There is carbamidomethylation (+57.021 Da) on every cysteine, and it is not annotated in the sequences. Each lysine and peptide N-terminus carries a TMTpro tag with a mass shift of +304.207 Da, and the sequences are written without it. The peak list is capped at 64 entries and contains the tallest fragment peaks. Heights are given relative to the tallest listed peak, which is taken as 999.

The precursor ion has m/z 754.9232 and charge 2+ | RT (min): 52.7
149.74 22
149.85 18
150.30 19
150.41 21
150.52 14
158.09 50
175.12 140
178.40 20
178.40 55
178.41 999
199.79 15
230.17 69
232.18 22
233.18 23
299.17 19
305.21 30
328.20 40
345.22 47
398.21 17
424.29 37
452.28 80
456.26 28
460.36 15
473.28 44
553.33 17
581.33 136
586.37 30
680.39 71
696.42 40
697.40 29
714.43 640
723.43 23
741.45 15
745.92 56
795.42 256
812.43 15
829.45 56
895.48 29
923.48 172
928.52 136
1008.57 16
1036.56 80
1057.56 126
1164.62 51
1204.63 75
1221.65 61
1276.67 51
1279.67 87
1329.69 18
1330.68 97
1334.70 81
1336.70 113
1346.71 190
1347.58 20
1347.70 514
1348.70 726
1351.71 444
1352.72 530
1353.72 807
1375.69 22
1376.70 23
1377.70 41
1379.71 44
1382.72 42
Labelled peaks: {"175.12": "y1", "345.22": "y3", "473.28": "y4", "586.37": "y5", "714.43": "y6", "829.45": "y7", "928.52": "y8", "1057.56": "y9", "452.28": "b1", "581.33": "b2", "680.39": "b3", "795.42": "b4", "923.48": "b5", "1036.56": "b6", "1164.62": "b7", "1221.65": "b8", "158.09": "y1-NH3", "328.20": "y3-NH3", "456.26": "y4-NH3", "697.40": "y6-NH3", "812.43": "y7-NH3", "424.29": "a1", "553.33": "a2", "895.48": "a5", "1008.57": "a6", "745.92": "precursor-H2O²⁺", "299.17": "int LQG", "305.21": "intact tag"}
Putative IDs:
#1 FEVDQLQGLR: 99%
Mods: only the fixed ones
Formula: C61[13C]7H110N16[15N]2O20
Calculated mass: 1507.8319 Da
Intensity explained: 32%
Source protein: Protein ITPRID2 (ITPRID2, P28290)
Organism: Homo sapiens
Measured neutral mass: 1507.832 Da

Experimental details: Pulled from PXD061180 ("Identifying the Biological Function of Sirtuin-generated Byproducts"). Origin (species): Homo sapiens. Recorded for this sample: strain: HCT116; material: cell lysate; extract: soluble fraction after 48-58 °C heat gradient; multiplexed treatments: water control, O-acetyl-ADP-ribose, ADP-ribose, nicotinamide, NAD, AMP (1 mM each). Digestion enzyme: trypsin. Acquisition: HCD on Orbitrap Fusion Lumos.